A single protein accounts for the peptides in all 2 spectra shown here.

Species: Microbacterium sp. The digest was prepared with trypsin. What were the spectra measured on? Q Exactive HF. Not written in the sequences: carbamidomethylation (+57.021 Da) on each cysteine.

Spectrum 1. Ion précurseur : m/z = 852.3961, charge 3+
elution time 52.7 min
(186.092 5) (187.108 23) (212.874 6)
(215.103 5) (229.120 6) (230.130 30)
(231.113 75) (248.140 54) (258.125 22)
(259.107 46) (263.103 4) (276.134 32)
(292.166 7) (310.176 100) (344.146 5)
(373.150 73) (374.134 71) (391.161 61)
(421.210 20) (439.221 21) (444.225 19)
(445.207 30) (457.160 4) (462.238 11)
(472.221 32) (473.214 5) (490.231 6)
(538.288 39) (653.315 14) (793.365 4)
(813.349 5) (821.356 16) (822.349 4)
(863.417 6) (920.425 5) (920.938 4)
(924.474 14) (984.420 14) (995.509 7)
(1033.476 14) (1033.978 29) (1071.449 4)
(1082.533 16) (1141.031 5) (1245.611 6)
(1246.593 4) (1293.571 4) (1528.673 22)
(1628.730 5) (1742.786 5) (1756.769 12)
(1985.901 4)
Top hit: QFDVPEDDRAHYSAGTIDVEYK 99%
Assignments: y2 at 310.176, y3 at 439.221, y4 at 538.288, y5 at 653.315, y8 at 924.474, y9 at 995.509, y10 at 1082.533, y11 at 1245.611, y16^2 at 920.425, y18^2 at 1033.476, b2 at 276.134, b3 at 391.161, b4 at 490.231, y2-H2O at 292.166, y3-H2O at 421.210, b2-H2O at 258.125, b2-NH3 at 259.107, b3-H2O at 373.150, b3-NH3 at 374.134, b4-H2O at 472.221, b7-H2O at 813.349, a2 at 248.140, a4 at 462.238, internal DV-CO at 187.108, internal DV at 215.103, internal ID at 229.120, internal FD at 263.103, internal DVE at 344.146, internal PEDD at 457.160, y18^2 M+1 at 1033.978

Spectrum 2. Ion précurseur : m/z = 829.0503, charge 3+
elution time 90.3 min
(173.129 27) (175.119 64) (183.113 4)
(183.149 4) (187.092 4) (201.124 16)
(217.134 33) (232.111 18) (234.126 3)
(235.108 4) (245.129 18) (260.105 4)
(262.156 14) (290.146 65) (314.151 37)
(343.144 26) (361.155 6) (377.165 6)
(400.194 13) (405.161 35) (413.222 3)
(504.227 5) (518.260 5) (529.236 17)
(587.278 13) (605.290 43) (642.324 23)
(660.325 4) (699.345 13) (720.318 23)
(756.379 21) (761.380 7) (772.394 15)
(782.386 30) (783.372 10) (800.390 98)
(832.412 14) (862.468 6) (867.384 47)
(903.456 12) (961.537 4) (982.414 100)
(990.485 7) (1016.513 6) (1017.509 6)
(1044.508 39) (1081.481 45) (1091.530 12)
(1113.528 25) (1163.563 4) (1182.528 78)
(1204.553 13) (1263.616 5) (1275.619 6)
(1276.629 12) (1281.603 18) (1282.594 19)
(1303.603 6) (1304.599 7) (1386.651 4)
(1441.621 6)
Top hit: RQDEIGTPFCVTVDFDSLDDR 99%
Assignments: y1 at 175.119, y2 at 290.146, y4 at 518.260, y5 at 605.290, y6 at 720.318, y7 at 867.384, y8 at 982.414, y9 at 1081.481, y10 at 1182.528, y11 at 1281.603, y12 at 1441.621, b3 at 400.194, b4 at 529.236, b5 at 642.324, b6 at 699.345, b7 at 800.390, b9 at 1044.508, b10 at 1204.553, b11 at 1303.603, y5-H2O at 587.278, b7-H2O at 782.386, b7-NH3 at 783.372, b12-H2O at 1386.651, a7 at 772.394, a9 at 1016.513, a11 at 1275.619, internal VT-CO at 173.129, internal VT-H2O at 183.113, internal VT at 201.124, internal PF-CO at 217.134, internal CV-CO at 232.111, internal PF at 245.129, internal CV at 260.105, internal CVT-H2O at 343.144, internal CVT at 361.155, internal PFC at 405.161, internal PFCV at 504.227, a9 M+1 at 1017.509, b11 M+1 at 1304.599

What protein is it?
Glycine--tRNA ligase (NMQ05_16380, A0ACD4B4R8, Microbacterium maritypicum).

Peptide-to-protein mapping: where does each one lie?
QFDVPEDDRAHYSAGTIDVEYK (251-272), RQDEIGTPFCVTVDFDSLDDR (410-430).

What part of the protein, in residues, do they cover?
Covered residues: 43/461 (9%).